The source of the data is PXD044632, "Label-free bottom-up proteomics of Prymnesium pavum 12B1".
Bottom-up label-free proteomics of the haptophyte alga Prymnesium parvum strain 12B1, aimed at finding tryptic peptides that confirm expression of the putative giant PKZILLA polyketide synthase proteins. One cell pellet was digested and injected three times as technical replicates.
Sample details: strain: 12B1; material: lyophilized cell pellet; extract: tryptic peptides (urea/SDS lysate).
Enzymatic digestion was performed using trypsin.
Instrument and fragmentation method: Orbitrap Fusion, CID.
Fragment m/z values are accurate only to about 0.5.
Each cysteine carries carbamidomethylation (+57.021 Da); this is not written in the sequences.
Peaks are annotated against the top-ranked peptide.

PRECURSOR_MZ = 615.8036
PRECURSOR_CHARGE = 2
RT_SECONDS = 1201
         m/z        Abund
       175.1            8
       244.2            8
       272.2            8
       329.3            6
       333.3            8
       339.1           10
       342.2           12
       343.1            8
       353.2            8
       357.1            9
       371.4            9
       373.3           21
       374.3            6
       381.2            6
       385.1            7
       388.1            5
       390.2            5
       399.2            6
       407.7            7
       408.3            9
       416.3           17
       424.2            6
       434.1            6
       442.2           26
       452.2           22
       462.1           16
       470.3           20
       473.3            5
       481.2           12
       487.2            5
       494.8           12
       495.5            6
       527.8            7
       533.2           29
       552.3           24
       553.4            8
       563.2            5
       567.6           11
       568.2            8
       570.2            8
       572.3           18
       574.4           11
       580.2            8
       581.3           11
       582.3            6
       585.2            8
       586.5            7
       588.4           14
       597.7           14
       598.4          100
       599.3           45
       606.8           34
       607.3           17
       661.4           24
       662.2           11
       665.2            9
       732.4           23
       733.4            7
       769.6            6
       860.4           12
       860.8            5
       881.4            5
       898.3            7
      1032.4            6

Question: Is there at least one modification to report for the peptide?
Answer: No, none to report.

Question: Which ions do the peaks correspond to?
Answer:
175.1,y1+
333.3,y3+
353.2,b3-H2O+
371.4,b3+
462.1,y4+
481.2,b4-H2O+
494.8,y9++
533.2,y5+
552.3,b5-H2O+
553.4,b5-H2O+ 13C
570.2,b5+
606.8,parent-H2O++
661.4,y6+
662.2,y6+ 13C
732.4,y7+
733.4,y7+ 13C
860.4,y8+
881.4,b8-NH3+
898.3,b8+

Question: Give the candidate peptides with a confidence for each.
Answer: ELQQAQAESAR, very strong, 99%

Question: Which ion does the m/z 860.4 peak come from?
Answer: Peak m/z 860.4 -> y8+: the last 8 residues (QAQAESAR), charge 1+.

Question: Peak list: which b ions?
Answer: b3, b5 and b8.

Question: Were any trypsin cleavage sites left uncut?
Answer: No.